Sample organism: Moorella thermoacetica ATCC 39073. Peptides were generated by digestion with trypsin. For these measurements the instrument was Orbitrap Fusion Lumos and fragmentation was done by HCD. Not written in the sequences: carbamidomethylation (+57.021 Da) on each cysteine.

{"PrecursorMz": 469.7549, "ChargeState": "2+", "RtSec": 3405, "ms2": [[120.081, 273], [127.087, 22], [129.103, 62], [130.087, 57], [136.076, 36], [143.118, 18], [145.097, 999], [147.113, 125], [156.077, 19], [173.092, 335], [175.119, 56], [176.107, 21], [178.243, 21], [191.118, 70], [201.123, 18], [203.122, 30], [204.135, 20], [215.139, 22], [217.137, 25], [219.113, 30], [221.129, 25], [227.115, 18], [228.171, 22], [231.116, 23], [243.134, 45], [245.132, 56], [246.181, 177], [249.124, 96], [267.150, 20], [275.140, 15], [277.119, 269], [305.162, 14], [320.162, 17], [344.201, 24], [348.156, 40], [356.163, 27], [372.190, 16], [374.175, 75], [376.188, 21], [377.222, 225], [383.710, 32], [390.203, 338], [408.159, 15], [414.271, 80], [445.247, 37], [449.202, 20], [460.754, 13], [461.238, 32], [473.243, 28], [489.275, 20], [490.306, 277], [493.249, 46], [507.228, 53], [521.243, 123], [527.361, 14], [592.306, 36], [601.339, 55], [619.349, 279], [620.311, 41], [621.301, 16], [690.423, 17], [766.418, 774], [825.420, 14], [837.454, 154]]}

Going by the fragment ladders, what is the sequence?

The 2+ precursor ion, m/z 469.7549, has neutral mass 937.495 Da.

In the y series, reading runs from the C-terminus and begins at water plus a proton (19.018):
y1 147.113: +128.095 = K
y2 246.181: +99.068 = V
y3 377.222: +131.041 = M
y4 490.306: +113.084 = L/I
y5 619.349: +129.043 = E
y6 766.418: +147.069 = F
y7 837.454: +71.036 = A
How far from the last y ion to MH+? 101.05 = T

The b-ion series, read from the N-terminus, with a start of 1.007 (one proton):
b2 173.092: +172.085 = a gap that may be A + T (this step gives no order)
b3 320.162: +147.070 = F
b4 449.202: +129.040 = E

For the matched peptide, TAFEIMVK, the calculated mass is 937.494 Da. The masses do not tell L from I, so that choice is not read from the ladders.

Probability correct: 99%
Annotated peaks:
147.113  y1
246.181  y2
377.222  y3
490.306  y4
619.349  y5
766.418  y6
383.710  y6++
837.454  y7
173.092  b2
320.162  b3
449.202  b4
129.103  y1-H2O
130.087  y1-NH3
228.171  y2-H2O
601.339  y5-H2O
145.097  a2
460.754  parent-H2O++
461.238  parent-NH3++
191.118  AF-CO internal
203.122  MV-CO internal
215.139  EI-CO internal
217.137  IM-CO internal
219.113  AF internal
231.116  MV internal
243.134  EI internal
245.132  IM internal
249.124  FE-CO internal
277.119  FE internal
344.201  IMV internal
348.156  AFE internal
356.163  EIM-H2O internal
372.190  FEI-H2O internal
374.175  EIM internal
390.203  FEI internal
473.243  EIMV internal
521.243  FEIM internal
120.081  imm F